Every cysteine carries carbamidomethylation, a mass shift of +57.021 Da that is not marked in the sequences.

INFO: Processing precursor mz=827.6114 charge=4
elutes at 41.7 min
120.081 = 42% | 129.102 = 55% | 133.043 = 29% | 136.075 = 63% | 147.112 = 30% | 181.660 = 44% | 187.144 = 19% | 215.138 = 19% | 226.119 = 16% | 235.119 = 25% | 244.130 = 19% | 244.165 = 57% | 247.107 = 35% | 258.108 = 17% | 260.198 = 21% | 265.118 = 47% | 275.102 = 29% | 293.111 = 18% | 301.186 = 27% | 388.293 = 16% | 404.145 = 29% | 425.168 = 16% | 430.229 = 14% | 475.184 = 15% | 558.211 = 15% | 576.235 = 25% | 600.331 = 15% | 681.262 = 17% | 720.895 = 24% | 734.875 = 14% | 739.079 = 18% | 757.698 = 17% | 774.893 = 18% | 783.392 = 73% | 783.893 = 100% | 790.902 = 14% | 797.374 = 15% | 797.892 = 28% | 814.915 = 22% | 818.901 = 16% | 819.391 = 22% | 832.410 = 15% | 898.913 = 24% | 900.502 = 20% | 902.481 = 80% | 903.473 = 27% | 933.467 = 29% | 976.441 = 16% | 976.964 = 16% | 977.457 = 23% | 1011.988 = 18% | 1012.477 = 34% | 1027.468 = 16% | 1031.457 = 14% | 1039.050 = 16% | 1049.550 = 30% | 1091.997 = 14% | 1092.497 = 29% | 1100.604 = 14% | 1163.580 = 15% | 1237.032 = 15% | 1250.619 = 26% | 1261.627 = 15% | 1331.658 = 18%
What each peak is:
mz,ion
147.112,y1 +K
260.198,y2 +L
388.293,y3 +K
1100.604,y9
1331.658,y11 +AC
734.875,y12²⁺ +H
783.392,y13²⁺ +P
1011.988,y17²⁺
1091.997,y18²⁺ +C
293.111,b2 +EY
129.102,y1-H2O
774.893,y13-NH3²⁺
275.102,b2-H2O
404.145,b3-H2O
475.184,b4-H2O
576.235,b5-H2O
265.118,a2
120.081,imm F
133.043,imm C(cam)
136.075,imm Y
783.893,y13²⁺+i
1092.497,y18²⁺+i
Possible identities:
1. EYEATLEECCAK(+27.99)DDPHACYSTVFDKLK (less likely, 35%)
2. none of these (more likely than not, 65%)

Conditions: The material is from Mus musculus. Recorded for this sample: material: keratinocytes; genotype: Cre-inducible TurboID-MAP3K1 transgenic. Protease for the digest: trypsin. MS/MS on Orbitrap Eclipse, fragmentation by HCD.